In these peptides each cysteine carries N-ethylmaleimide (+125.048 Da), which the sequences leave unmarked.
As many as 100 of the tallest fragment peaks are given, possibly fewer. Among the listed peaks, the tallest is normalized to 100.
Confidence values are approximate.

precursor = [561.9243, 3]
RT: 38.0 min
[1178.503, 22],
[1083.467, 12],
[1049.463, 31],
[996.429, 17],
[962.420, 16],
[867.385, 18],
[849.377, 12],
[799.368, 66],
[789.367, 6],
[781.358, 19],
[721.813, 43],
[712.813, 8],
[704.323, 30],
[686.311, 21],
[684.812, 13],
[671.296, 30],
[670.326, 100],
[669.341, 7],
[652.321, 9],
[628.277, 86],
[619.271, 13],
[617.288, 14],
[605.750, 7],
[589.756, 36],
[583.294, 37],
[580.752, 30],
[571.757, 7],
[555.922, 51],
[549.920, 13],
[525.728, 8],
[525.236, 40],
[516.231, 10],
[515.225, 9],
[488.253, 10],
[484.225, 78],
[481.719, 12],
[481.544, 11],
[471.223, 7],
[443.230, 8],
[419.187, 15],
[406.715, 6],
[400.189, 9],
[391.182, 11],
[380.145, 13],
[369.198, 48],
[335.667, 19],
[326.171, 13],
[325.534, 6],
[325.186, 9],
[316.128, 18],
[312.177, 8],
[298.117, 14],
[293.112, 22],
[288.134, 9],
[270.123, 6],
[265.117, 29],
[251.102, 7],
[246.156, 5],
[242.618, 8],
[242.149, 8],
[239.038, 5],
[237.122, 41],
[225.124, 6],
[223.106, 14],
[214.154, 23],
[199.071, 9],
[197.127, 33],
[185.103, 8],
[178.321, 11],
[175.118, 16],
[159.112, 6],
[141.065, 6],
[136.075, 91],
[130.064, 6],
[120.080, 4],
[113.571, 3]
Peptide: QLTYESYESVDGHR (99%)
PTMs: none | Elemental formula: C72H106N20O27 | Precursor error: -1.5 ppm | Explained intensity: 72% | Bond coverage: 11 of 13 | Precursor neutral mass: 1682.751 Da
Ion assignments:
- y(1) +R, 175.118
- y(2) +H, 312.177
- y(3) +G, 369.198
- y(3)^2, 185.103
- y(4) +D, 484.225
- y(4)^2, 242.618
- y(5) +V, 583.294
- y(6) +S, 670.326
- y(6)^2, 335.667
- y(7) +E, 799.368
- y(7)^2, 400.189
- y(8)^2 +Y, 481.719
- y(9) +S, 1049.463
- y(9)^2, 525.236
- y(10) +E, 1178.503
- y(10)^2, 589.756
- y(12)^2 +TY, 721.813
- y(12)^3, 481.544
- b(2) +QL, 242.149
- y(6)-H2O, 652.321
- y(7)-H2O, 781.358
- y(7)-H2O^2, 391.182
- y(9)-H2O^2, 516.231
- y(10)-H2O^2, 580.752
- y(12)-H2O^2, 712.813
- b(2)-NH3, 225.124
- b(3)-H2O, 325.186
- b(3)-NH3, 326.171
- b(4)-H2O, 488.253
- b(5)-H2O, 617.288
- b(6)-H2O, 704.323
- b(7)-H2O, 867.385
- b(8)-H2O, 996.429
- b(9)-H2O, 1083.467
- a(2), 214.154
- precursor-H2O^3, 555.922
- internal-SY-CO, 223.106
- internal-TY-CO, 237.122
- internal-SY, 251.102
- internal-TY, 265.117
- internal-YE, 293.112
- internal-YES, 380.145
- Y immonium, 136.075

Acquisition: Species listed for the study: Yarrowia lipolytica and Rhodotorula toruloides. Recorded for this sample: strain: IFO0880; material: cells; method: label-free data-dependent acquisition, Orbitrap Fusion Lumos. Enzyme used for proteolysis: trypsin. Fragmentation = HCD.